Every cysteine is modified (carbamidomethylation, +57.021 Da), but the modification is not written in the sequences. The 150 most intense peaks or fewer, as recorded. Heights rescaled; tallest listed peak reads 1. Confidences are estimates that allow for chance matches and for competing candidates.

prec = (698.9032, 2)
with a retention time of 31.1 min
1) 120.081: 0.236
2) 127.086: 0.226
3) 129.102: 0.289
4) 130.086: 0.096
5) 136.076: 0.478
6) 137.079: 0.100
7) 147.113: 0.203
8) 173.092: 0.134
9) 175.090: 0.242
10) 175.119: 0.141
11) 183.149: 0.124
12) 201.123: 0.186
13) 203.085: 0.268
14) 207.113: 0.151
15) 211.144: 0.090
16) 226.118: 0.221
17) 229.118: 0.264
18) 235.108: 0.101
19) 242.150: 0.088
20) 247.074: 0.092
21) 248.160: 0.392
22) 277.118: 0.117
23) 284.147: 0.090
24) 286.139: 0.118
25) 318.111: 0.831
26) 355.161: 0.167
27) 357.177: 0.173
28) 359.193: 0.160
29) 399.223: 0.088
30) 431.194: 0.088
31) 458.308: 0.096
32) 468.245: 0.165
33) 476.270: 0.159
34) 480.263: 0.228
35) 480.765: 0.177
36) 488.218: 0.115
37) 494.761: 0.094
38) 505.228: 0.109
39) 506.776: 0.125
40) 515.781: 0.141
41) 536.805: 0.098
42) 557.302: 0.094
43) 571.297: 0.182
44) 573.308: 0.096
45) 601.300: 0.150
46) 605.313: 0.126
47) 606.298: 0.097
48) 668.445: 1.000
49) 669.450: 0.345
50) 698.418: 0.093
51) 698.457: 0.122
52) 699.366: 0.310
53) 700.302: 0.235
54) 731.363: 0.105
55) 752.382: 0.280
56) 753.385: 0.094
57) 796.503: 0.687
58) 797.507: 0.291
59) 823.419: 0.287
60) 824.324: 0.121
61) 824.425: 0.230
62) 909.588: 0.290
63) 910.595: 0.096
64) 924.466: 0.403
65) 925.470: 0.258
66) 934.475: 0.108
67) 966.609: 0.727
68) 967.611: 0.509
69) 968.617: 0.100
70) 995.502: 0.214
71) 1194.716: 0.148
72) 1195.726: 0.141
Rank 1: AMDLGIQPLAVIR
Conf.: 0.50
Alternative assignments: AMDLGIQPLAVLR (0.50)
Fragment matches (first sequence): 175.090 [a2] | 175.119 [y1] | 203.085 [b2] | 286.139 [internal DLG] | 318.111 [b3] | 399.223 [internal DLGI] | 431.194 [b4] | 458.308 [y4] | 488.218 [b5] | 573.308 [a6] | 601.300 [b6] | 668.445 [y6] | 669.450 [y6+i] | 796.503 [y7] | 797.507 [y7+i] | 909.588 [y8] | 910.595 [y8+i] | 966.609 [y9] | 967.611 [y9+i] | 968.617 [y9+2i] | 1194.716 [y11] | 1195.726 [y11+i]

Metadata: Experimental condition: material: biological traces on historical clothing; extract: SDS-PAGE single band, trypsin digest. The digestion used trypsin. The mass spectrometer used for acquisition was Orbitrap Astral.